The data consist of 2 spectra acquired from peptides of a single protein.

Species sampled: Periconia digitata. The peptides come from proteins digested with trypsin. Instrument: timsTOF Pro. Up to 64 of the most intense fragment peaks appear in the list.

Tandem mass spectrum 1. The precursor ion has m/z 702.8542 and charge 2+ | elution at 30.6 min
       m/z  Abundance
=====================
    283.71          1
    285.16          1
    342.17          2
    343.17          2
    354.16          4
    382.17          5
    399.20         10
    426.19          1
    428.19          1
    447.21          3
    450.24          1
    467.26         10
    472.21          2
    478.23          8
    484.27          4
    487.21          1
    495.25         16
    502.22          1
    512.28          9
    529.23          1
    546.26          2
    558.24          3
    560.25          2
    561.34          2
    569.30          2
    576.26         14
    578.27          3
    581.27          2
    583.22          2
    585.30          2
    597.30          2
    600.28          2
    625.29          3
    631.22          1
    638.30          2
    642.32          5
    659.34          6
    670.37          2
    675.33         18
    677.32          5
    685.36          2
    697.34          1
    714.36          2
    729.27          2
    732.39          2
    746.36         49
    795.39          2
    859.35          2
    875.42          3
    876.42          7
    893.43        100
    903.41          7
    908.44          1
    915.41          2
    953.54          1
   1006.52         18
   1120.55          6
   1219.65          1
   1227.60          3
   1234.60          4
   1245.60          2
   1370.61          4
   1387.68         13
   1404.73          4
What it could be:
- GLNNIFAVENDAK (near certain)
Explained peaks: b3 285.16, int(LNN) 342.17, b4-NH3 382.17, b4 399.20, y4 447.21, b5-NH3 495.25, b5 512.28, y5-H2O 558.24, y5 576.26, b6-NH3 642.32, b6 659.34, y6 675.33, y7 746.36, y8-H2O 875.42, y8 893.43, y9 1006.52, y10 1120.55, y11 1234.60

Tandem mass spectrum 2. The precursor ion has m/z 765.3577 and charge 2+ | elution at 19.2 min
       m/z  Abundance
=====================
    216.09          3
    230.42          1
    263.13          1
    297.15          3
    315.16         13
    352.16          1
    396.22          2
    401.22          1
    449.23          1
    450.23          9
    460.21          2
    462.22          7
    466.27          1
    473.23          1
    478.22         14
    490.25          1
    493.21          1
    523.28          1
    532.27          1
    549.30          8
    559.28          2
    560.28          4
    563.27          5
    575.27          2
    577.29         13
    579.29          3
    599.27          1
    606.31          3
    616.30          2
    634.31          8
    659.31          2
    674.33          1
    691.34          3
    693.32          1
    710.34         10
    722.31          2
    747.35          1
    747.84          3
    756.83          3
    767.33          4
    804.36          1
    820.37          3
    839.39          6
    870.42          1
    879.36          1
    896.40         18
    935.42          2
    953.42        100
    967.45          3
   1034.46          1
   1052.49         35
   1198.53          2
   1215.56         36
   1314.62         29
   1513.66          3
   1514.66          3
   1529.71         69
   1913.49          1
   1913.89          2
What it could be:
- SQVYVGGEFTGGNSK (near certain)
Explained peaks: b2 216.09, int(VY) 263.13, b3-H2O 297.15, b3 315.16, b4-H2O 460.21, y5 462.22, b4 478.22, b5-H2O 559.28, y6 563.27, b5 577.29, y12-H2O++ 599.27, b6-H2O 616.30, b6 634.31, b7 691.34, y7-NH3 693.32, y7 710.34, b8 820.37, y8 839.39, y9 896.40, y10-H2O 935.42, y10 953.42, b9 967.45, y11 1052.49, y12-NH3 1198.53, y12 1215.56, y13 1314.62, parent 1529.71

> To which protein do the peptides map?
Uncharacterized protein (PDIGIT_LOCUS2142, A0A9W4U655).

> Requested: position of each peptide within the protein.
SQVYVGGEFTGGNSK (169-183), GLNNIFAVENDAK (623-635).

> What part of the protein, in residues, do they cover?
28 of the 1249 residues, or 2%.